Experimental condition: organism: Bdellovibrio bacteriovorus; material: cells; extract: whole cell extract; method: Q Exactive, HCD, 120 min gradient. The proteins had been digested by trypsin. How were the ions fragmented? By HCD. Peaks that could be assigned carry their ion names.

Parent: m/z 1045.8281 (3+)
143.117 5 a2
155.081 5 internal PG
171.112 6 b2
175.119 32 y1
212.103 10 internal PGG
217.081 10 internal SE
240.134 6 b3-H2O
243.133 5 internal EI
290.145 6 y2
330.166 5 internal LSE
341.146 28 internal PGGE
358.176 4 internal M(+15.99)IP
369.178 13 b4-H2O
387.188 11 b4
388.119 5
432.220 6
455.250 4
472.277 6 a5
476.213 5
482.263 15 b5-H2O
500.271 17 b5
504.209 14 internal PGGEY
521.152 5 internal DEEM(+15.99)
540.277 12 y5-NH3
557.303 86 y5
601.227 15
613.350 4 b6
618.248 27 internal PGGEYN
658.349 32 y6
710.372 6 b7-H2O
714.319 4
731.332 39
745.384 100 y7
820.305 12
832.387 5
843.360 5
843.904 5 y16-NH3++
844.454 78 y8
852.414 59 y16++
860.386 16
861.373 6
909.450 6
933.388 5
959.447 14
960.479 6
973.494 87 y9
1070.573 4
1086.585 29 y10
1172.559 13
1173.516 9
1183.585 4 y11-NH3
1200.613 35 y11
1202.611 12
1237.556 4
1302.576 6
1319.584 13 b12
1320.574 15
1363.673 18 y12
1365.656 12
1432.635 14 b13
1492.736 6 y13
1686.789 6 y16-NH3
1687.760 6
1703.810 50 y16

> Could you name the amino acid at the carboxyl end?
R, that is, arginine.

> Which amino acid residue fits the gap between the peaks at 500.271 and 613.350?
Peak-to-peak difference 113.079; matches leucine or isoleucine (L/I), residue mass 113.084.

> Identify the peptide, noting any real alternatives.
GLSEILDADEEM(+15.99)IPGGEYNLEVSTPGLDR [0.99]

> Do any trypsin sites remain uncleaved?
Count: 0.

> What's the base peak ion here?
m/z 745.384 is y7: the last 7 residues (STPGLDR), charge 1+.

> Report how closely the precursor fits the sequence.
From the calculated m/z, 1045.8273, an error of +0.7 ppm follows.